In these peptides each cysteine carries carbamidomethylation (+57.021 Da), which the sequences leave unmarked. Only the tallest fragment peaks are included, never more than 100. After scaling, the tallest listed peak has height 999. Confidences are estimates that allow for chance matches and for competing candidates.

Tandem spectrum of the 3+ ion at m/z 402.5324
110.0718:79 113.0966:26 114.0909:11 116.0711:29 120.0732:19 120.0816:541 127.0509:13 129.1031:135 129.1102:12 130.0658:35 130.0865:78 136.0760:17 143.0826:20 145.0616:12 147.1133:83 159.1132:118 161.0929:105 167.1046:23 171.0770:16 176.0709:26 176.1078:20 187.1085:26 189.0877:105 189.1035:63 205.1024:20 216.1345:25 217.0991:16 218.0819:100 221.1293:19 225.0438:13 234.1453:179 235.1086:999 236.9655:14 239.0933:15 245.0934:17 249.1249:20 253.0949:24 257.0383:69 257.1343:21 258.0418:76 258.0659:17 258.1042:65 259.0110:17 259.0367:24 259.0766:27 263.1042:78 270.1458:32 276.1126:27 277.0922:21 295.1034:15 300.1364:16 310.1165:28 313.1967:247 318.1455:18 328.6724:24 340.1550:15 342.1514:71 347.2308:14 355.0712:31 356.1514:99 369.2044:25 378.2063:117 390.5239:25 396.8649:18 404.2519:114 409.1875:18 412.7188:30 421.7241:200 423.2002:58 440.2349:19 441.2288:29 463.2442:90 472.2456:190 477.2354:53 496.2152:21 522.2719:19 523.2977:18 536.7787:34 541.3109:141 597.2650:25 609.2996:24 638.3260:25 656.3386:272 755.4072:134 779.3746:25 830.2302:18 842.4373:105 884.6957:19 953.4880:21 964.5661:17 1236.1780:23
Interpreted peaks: {"y1 +K": 147.11, "y2 +S": 234.15, "y3 +I": 347.23, "y4 +G": 404.25, "y5 +H": 541.31, "y6 +D": 656.34, "y6^2": 328.67, "y7 +V": 755.41, "y7^2": 378.21, "y8 +S": 842.44, "y8^2": 421.72, "y9^2 +T": 472.25, "b2 +N[Deamidated]F": 263.10, "y1-H2O": 129.10, "y1-NH3": 130.09, "y2-H2O": 216.13, "y5-H2O": 523.30, "y6-H2O": 638.33, "y7-H2O^2": 369.20, "y8-H2O^2": 412.72, "y9-H2O^2": 463.24, "y10-H2O^2": 536.78, "b2-H2O": 245.09, "a2": 235.11, "internal SV-CO": 159.11, "internal TS-CO": 161.09, "internal TS-H2O": 171.08, "internal SV": 187.11, "internal TS": 189.09, "internal FT-CO": 221.13, "internal FT": 249.12, "internal DH": 253.09, "internal DHG": 310.12, "internal VDHG": 409.19, "internal DHGI": 423.20, "imm. H": 110.07, "imm. F": 120.08}
First choice: N[Deamidated]FTSVDHGISK (confidence 0.99)
Monoisotopic mass: 1204.5724 Da; Mass error: +2.4 ppm; Share of listed intensity explained: 71%; Bonds covered: 9 of 10; Source protein: Synaptonemal complex protein 1 (SYCP1, Q15431); Taxon: Homo sapiens; Measured neutral mass: 1204.575 Da

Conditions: organism=Homo sapiens. Protease: trypsin. Fragmentation method: HCD.